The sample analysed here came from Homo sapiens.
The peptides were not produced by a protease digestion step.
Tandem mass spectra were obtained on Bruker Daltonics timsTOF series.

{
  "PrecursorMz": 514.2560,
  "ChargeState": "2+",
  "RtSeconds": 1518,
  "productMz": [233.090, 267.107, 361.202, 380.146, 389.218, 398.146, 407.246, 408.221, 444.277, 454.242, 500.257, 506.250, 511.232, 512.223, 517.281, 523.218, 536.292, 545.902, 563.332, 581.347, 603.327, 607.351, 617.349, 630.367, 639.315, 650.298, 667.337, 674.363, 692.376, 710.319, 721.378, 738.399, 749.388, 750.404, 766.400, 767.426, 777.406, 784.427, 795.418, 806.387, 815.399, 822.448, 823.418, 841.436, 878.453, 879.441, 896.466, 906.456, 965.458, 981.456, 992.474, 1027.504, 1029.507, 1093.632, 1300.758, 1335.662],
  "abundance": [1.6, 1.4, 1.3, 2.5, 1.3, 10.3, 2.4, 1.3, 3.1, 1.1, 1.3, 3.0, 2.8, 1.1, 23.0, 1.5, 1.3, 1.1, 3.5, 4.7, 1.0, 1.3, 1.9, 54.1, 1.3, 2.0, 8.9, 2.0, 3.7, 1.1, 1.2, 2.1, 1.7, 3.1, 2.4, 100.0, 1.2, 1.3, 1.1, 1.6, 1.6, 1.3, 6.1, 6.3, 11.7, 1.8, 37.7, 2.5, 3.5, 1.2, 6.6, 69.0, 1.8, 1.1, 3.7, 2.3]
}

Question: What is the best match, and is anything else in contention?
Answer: MEHIRVGW
Estimated probability: 99%
Other contenders: none

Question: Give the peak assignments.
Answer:
* 517.281 = y4
* 630.367 = y5
* 767.426 = y6
* 896.466 = y7
* 398.146 = b3
* 511.232 = b4
* 766.400 = b6
* 823.418 = b7
* 500.257 = y4-NH3
* 750.404 = y6-NH3
* 878.453 = y7-H2O
* 879.441 = y7-NH3
* 650.298 = b5-NH3
* 806.387 = b7-NH3
* 738.399 = a6
* 795.418 = a7
* 1027.504 = p
* 267.107 = int EH
* 407.246 = int HIR
* 536.292 = int EHIR

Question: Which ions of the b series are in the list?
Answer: b3, b4, b6 and b7.

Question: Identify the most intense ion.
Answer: The peak at m/z 767.426 is assigned to y6, which represents the last 6 residues (HIRVGW), charge 1+.

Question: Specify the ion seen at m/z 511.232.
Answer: m/z 511.232 represents b4, namely the first 4 residues (MEHI), charge 1+.

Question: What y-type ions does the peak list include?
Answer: y4, y5, y6 and y7.